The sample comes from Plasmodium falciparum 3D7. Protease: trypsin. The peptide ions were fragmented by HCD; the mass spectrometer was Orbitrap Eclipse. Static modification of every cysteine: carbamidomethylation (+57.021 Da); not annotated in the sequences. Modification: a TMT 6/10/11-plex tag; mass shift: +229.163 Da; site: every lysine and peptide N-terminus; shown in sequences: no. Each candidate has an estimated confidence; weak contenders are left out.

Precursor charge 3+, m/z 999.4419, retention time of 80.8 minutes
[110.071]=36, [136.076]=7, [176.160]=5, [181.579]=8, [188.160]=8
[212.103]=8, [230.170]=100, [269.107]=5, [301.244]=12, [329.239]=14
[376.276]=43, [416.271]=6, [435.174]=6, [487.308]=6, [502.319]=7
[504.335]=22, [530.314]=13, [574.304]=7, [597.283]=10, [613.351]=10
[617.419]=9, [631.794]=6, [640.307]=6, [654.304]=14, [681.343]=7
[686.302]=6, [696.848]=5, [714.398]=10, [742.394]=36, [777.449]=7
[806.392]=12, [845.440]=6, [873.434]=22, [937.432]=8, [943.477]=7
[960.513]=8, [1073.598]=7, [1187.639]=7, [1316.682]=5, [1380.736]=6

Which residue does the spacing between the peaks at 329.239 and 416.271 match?
They sit 87.032 apart, and that matches serine (S) (residue mass 87.032).

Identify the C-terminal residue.
Residue: lysine (K).

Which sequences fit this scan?
1. VSNM[Oxidation]EMHS[Phospho]NNIENIS[Phospho]NCIQK (95%)

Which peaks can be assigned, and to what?
* 110.071 = immonium H
* 230.170 = cleaved tag
* 269.107 = internal MH
* 301.244 = a1
* 329.239 = b1
* 376.276 = y1
* 416.271 = b2
* 487.308 = y2-NH3
* 502.319 = a3
* 504.335 = y2
* 530.314 = b3
* 613.351 = b4-CH4SO
* 617.419 = y3
* 686.302 = b10-H3PO4^2+
* 742.394 = b5-CH4SO
* 777.449 = y4
* 806.392 = b5
* 873.434 = b6-CH4SO
* 937.432 = b6
* 960.513 = y6-H3PO4
* 1073.598 = y7-H3PO4
* 1187.639 = y8-H3PO4
* 1316.682 = y9-H3PO4

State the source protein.
Uncharacterized protein (PF3D7_0822900, Q8IB63), residues 490 to 509.